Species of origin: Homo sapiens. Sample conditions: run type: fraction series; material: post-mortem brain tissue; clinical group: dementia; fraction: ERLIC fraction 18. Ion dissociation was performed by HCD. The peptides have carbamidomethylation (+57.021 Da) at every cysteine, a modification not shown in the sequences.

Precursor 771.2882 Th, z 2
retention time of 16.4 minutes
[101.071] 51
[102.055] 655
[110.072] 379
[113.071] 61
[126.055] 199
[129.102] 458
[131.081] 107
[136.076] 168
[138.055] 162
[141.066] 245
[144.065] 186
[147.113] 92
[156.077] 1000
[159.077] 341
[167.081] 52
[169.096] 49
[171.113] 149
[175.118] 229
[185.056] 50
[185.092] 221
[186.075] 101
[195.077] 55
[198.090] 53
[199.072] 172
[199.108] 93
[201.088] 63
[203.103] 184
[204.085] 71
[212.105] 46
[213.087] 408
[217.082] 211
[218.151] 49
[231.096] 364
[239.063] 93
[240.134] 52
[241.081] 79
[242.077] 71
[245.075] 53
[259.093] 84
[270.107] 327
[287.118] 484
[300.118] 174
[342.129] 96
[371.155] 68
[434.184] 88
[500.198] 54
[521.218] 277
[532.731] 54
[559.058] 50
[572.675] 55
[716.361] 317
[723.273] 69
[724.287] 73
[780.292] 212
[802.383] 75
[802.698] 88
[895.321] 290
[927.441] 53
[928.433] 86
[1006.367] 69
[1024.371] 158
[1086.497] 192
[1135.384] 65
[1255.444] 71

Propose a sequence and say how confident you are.
ASETEEN(deam)GSDSFMH
Reliability: 0.99

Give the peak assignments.
102.055 -> E immonium, 110.072 -> H immonium, 131.081 -> a(2), 141.066 -> b(2)-H2O, 156.077 -> y(1), 159.077 -> b(2), 199.072 -> int(SE-H2O), 203.103 -> int(ET-CO), 213.087 -> int(ET-H2O), 217.082 -> int(SE), 231.096 -> int(ET), 241.081 -> int(EE-H2O), 245.075 -> int(EN(deam)), 259.093 -> int(EE), 270.107 -> b(3)-H2O, 287.118 -> y(2), 371.155 -> b(4)-H2O, 434.184 -> y(3), 500.198 -> b(5)-H2O, 521.218 -> y(4), 723.273 -> y(6), 780.292 -> y(7), 895.321 -> y(8), 1006.367 -> y(9)-H2O, 1024.371 -> y(9), 1135.384 -> y(10)-H2O, 1255.444 -> b(12)

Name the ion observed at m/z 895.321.
It is y(8) at m/z 895.321: the last 8 residues (NGSDSFMH), charge 1+.

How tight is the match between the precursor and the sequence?
m/z (calc) = 771.2885; error = -0.3 ppm.

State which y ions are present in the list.
y1, y2, y3, y4, y6, y7, y8 and y9.